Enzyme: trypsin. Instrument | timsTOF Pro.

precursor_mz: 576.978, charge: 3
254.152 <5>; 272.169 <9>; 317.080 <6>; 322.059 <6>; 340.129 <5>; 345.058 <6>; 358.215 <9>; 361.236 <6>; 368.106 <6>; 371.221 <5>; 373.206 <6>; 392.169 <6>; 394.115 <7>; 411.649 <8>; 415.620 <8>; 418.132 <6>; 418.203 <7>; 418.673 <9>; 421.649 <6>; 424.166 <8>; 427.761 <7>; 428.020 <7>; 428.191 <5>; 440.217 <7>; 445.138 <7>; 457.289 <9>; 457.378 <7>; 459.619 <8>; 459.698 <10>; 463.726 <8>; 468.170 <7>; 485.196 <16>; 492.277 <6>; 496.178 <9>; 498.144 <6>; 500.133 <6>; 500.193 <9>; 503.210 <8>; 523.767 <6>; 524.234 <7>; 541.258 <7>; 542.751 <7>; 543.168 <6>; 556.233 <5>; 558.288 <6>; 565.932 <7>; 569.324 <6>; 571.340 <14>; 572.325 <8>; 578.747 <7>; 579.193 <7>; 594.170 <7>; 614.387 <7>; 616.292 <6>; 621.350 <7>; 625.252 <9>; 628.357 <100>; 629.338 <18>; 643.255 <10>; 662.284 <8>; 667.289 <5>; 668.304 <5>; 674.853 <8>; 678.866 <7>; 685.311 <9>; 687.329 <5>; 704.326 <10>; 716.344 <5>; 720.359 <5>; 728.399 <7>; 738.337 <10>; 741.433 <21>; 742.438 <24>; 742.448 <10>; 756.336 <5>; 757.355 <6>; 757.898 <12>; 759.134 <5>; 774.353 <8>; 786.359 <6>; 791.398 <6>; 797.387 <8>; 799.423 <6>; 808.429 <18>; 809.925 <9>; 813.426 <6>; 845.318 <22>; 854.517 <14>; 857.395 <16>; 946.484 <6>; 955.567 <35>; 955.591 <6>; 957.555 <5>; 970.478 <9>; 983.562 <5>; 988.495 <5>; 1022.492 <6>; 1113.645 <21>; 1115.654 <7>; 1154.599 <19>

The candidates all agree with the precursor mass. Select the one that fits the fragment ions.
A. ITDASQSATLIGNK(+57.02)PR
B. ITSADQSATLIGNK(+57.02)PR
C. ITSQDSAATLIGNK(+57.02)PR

ITSADQSATLIGNK(+57.02)PR, option B.

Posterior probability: 0.90
Fragment matches: 272.169 -> y2, 371.221 -> y6(2+), 373.206 -> b4, 427.761 -> y7(2+), 457.289 -> y3, 571.340 -> y4, 616.292 -> b6, 621.350 -> y11(2+), 628.357 -> y5, 678.866 -> y12(2+), 685.311 -> b7-H2O, 741.433 -> y6, 757.898 -> y14(2+), 774.353 -> b8, 799.423 -> y15-H2O(2+), 808.429 -> y15(2+), 854.517 -> y7, 857.395 -> b9-H2O, 955.567 -> y8, 970.478 -> b10-H2O, 988.495 -> b10, 1113.645 -> y10